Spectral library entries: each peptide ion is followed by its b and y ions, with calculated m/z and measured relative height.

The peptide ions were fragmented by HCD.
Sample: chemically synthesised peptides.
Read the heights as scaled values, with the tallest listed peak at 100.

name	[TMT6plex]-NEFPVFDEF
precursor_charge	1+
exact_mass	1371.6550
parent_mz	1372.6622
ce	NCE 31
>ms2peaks
344.21|20.0 "b1"
473.26|90.0 "b2"
557.22|2.0 "y4"
620.32|100.0 "b3"
717.38|25.0 "b4"
753.35|12.0 "y6"
816.45|42.0 "b5"
900.41|3.0 "y7"
963.51|17.0 "b6"
1078.54|45.0 "b7"
1207.58|15.0 "b8"
$$$$

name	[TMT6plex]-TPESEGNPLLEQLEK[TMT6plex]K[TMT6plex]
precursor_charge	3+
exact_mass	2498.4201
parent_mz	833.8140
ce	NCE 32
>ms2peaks
331.22|100.0 "b1"
367.27|21.0 "y2++"
376.28|27.0 "y1"
431.79|9.0 "y3++"
488.33|10.0 "y4++"
552.36|26.0 "y5++"
557.31|18.0 "b3"
616.88|17.0 "y6++"
644.35|7.0 "b4"
673.43|16.0 "y7++"
729.97|2.0 "y8++"
733.53|18.0 "y2"
773.39|15.0 "b5"
778.49|59.0 "y9++"
830.41|13.0 "b6"
835.52|6.0 "y10++"
862.58|27.0 "y3"
864.03|20.0 "y11++"
928.55|6.0 "y12++"
944.45|74.0 "b7"
972.06|20.0 "y13++"
975.66|21.0 "y4"
1036.59|4.0 "y14++"
1041.51|2.0 "b8"
1062.58|11.0 "b15++"
1085.11|100.0 "y15++"
1103.72|16.0 "y5"
1154.59|15.0 "b9"
1232.76|27.0 "y6"
1267.67|6.0 "b10"
1345.85|17.0 "y7"
1396.72|7.0 "b11"
1458.93|3.0 "y8"
1555.98|9.0 "y9"
1637.86|1.0 "b13"
1727.05|1.0 "y11"
1766.90|2.0 "b14"
$$$$

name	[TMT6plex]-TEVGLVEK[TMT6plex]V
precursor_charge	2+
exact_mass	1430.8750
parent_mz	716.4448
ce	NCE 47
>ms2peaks
331.22|57.0 "b1"
460.26|100.0 "b2"
475.34|25.0 "y2"
559.33|24.0 "b3"
604.39|17.0 "y3"
616.35|61.0 "b4"
703.46|8.0 "y4"
729.43|27.0 "b5"
816.54|1.0 "y5"
828.50|8.0 "b6"
873.56|5.0 "y6"
957.55|4.0 "b7"
972.63|1.0 "y7"
$$$$

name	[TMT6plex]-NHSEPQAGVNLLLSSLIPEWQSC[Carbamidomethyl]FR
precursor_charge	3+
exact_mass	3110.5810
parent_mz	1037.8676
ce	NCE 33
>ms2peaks
175.12|3.0 "y1"
397.70|2.0 "b5++"
461.73|5.0 "b6++"
481.27|3.0 "b2"
497.25|8.0 "b7++"
525.76|18.0 "b8++"
555.25|5.0 "y8++"
568.30|3.0 "b3"
569.25|5.0 "y4"
575.30|20.0 "b9++"
611.79|3.0 "y9++"
632.32|62.0 "b10++"
688.86|100.0 "b11++"
697.35|27.0 "b4"
745.40|48.0 "b12++"
801.94|22.0 "b13++"
845.46|7.0 "b14++"
883.39|8.0 "y6"
922.46|6.0 "b6"
993.50|5.0 "b7"
1050.52|2.0 "b8"
1109.48|75.0 "y8"
1149.58|5.0 "b9"
1222.57|18.0 "y9"
1263.63|3.0 "b10"
1335.65|4.0 "y10"
1422.68|5.0 "y11"
1509.72|6.0 "y12"
1622.80|3.0 "y13"
$$$$

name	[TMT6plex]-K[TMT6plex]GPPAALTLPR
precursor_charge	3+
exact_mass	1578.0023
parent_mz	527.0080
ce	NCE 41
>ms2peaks
175.12|25.0 "y1"
272.17|25.0 "y2"
294.22|17.0 "b1++"
322.73|48.0 "b2++"
371.25|23.0 "b3++"
385.26|7.0 "y3"
419.76|2.0 "y8++"
455.30|55.0 "b5++"
468.29|5.0 "y9++"
486.30|16.0 "y4"
490.82|100.0 "b6++"
547.36|55.0 "b7++"
587.43|9.0 "b1"
597.88|33.0 "b8++"
599.39|11.0 "y5"
644.45|7.0 "b2"
654.43|2.0 "b9++"
670.42|18.0 "y6"
741.46|14.0 "y7"
838.51|41.0 "y8"
909.59|4.0 "b5"
935.57|19.0 "y9"
980.63|6.0 "b6"
992.59|34.0 "y10"
1093.71|3.0 "b7"
$$$$

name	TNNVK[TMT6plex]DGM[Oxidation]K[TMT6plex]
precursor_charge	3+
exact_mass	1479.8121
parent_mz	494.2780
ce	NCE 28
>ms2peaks
216.10|32.0 "b2"
290.67|4.0 "y3++"
330.14|21.0 "b3"
376.28|30.0 "y1"
393.74|14.0 "b5++"
429.21|11.0 "b4"
451.25|11.0 "b6++"
479.76|4.0 "b7++"
523.31|12.0 "y2"
526.81|100.0 "y5++"
576.35|30.0 "y6++"
580.33|19.0 "y3"
633.37|49.0 "y7++"
695.36|28.0 "y4"
$$$$

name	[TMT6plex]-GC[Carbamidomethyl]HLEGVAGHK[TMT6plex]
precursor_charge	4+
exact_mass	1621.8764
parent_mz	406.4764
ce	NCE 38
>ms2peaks
257.17|49.0 "y2++"
285.68|21.0 "y3++"
287.19|15.0 "b1"
292.64|45.0 "b3++"
321.20|18.0 "y4++"
349.19|14.0 "b4++"
370.73|2.0 "y5++"
376.28|100.0 "y1"
399.25|6.0 "y6++"
413.71|20.0 "b5++"
442.22|57.0 "b6++"
447.22|49.0 "b2"
463.77|6.0 "y7++"
491.75|4.0 "b7++"
513.33|16.0 "y2"
570.36|26.0 "y3"
584.28|53.0 "b3"
641.39|17.0 "y4"
697.37|3.0 "b4"
797.48|2.0 "y6"
883.43|3.0 "b6"
$$$$

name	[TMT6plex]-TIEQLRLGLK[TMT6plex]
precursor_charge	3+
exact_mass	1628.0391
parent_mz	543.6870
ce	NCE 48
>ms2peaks
331.22|66.0 "b1"
376.28|79.0 "y1"
444.30|65.0 "b2"
464.83|4.0 "y6++"
485.80|14.0 "b6++"
489.36|22.0 "y2"
528.86|13.0 "y7++"
546.38|82.0 "y3"
573.34|100.0 "b3"
593.38|10.0 "y8++"
649.92|7.0 "y9++"
659.47|51.0 "y4"
701.40|62.0 "b4"
814.49|16.0 "b5"
$$$$

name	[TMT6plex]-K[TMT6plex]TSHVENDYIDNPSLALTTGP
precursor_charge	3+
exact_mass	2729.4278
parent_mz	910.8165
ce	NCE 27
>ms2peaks
116.07|19.6 "y1"
173.09|28.3 "y2"
274.14|19.6 "y3"
375.19|10.9 "y4"
488.27|4.3 "y5"
506.32|2.2 "b5++"
559.31|4.3 "y6"
570.84|2.2 "b6++"
685.38|15.2 "b8++"
766.91|17.4 "b9++"
823.45|26.1 "b10++"
856.48|6.5 "y9"
880.96|47.8 "b11++"
937.99|100.0 "b12++"
1030.03|17.4 "b14++"
1086.57|23.9 "b15++"
1122.09|58.7 "b16++"
1178.63|23.9 "b17++"
1229.15|8.7 "b18++"
$$$$

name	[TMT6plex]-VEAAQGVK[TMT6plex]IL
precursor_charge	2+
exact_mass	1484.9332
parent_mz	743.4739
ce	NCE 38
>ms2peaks
329.24|59.0 "b1"
458.28|63.0 "b2"
529.32|41.0 "b3"
600.36|31.0 "b4"
602.44|40.0 "y3"
621.38|100.0 "b8++"
677.93|40.0 "b9++"
701.51|8.0 "y4"
728.41|31.0 "b5"
758.53|33.0 "y5"
785.44|28.0 "b6"
884.50|24.0 "b7"
886.59|13.0 "y6"
957.63|15.0 "y7"
1028.67|16.0 "y8"
1157.71|19.0 "y9"
$$$$

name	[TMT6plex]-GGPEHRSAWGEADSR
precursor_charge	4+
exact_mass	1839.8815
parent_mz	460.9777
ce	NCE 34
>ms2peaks
175.12|22.0 "y1"
224.61|8.0 "y4++"
262.15|100.0 "y2"
341.18|4.0 "b8+++"
344.21|29.0 "b2"
354.19|5.0 "b5++"
377.18|41.0 "y3"
403.21|16.0 "b9+++"
422.22|26.0 "b10+++"
432.24|6.0 "b6++"
448.22|57.0 "y4"
465.23|10.0 "b11+++"
475.75|13.0 "b7++"
511.27|57.0 "b8++"
567.77|6.0 "y10++"
570.31|21.0 "b4"
577.26|23.0 "y5"
604.31|30.0 "b9++"
632.82|93.0 "b10++"
634.28|36.0 "y6"
636.30|13.0 "y11++"
697.34|37.0 "b11++"
$$$$

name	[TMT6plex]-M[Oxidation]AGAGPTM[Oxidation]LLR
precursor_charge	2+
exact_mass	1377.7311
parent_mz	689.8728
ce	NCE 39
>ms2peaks
175.12|100.0 "y1"
288.20|12.0 "y2"
377.21|21.0 "b1"
401.29|13.0 "y3"
402.23|2.0 "y7++"
448.24|6.0 "b2"
505.26|5.0 "b3"
548.32|7.0 "y4"
576.30|12.0 "b4"
633.32|21.0 "b5"
649.37|10.0 "y5"
746.42|2.0 "y6"
803.44|7.0 "y7"
831.42|5.0 "b7"
874.48|2.0 "y8"
931.50|6.0 "y9"
978.46|3.0 "b8"
1002.54|11.0 "y10"
$$$$

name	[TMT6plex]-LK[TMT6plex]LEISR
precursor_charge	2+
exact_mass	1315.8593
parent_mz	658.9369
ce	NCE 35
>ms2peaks
175.12|100.0 "y1"
262.15|16.0 "y2"
343.25|20.0 "b1"
375.24|81.0 "y3"
471.82|63.0 "b4++"
487.81|8.0 "y6++"
504.28|9.0 "y4"
528.37|36.0 "b5++"
571.88|36.0 "b6++"
617.36|17.0 "y5"
700.51|24.0 "b2"
813.60|15.0 "b3"
942.64|80.0 "b4"
974.62|27.0 "y6"
1055.72|21.0 "b5"
1142.75|76.0 "b6"
$$$$

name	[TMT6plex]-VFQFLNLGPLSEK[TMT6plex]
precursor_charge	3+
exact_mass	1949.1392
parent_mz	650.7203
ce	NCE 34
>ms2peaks
329.24|8.0 "b1"
353.22|2.0 "y4++"
376.28|36.0 "y1"
401.75|47.0 "y5++"
430.26|11.0 "y6++"
476.31|9.0 "b2"
486.80|2.0 "y7++"
505.32|36.0 "y2"
592.35|100.0 "y3"
604.37|48.0 "b3"
705.43|22.0 "y4"
751.43|69.0 "b4"
802.49|64.0 "y5"
859.51|48.0 "y6"
864.52|29.0 "b5"
972.59|5.0 "y7"
978.56|47.0 "b6"
1086.64|4.0 "y8"
1091.65|13.0 "b7"
1148.67|25.0 "b8"
$$$$